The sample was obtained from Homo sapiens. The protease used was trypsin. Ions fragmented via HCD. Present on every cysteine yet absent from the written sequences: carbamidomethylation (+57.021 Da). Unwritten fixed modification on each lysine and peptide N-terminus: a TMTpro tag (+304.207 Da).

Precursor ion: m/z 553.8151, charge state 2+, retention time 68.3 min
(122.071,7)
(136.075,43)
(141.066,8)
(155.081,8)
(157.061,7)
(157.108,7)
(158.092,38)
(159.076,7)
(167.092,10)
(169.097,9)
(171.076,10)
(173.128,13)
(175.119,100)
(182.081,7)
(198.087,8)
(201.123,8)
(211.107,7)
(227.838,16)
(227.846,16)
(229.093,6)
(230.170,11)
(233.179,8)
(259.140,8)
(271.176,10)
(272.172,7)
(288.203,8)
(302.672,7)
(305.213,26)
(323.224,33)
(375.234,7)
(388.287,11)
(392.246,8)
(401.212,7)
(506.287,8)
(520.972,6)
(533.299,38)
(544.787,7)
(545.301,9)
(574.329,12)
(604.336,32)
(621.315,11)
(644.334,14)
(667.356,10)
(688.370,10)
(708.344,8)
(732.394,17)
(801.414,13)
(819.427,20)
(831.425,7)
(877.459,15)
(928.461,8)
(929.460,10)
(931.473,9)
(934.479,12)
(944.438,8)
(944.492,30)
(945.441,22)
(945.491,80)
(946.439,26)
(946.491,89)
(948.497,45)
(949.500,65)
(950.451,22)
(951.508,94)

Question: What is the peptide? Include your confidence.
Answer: NNAQSIR - firm

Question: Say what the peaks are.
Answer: 157.108: y1-H2O | 158.092: y1-NH3 | 175.119: y1 | 271.176: y2-NH3 | 288.203: y2 | 305.213: whole tag | 375.234: y3 | 533.299: b2 | 545.301: prec-NH3^2+ | 574.329: y5 | 604.336: b3 | 688.370: y6 | 732.394: b4 | 801.414: b5-H2O | 819.427: b5

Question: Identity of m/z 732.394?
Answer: m/z 732.394 is due to b4, that is, the first 4 residues (NNAQ), charge 1+.

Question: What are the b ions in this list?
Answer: b2, b3, b4 and b5.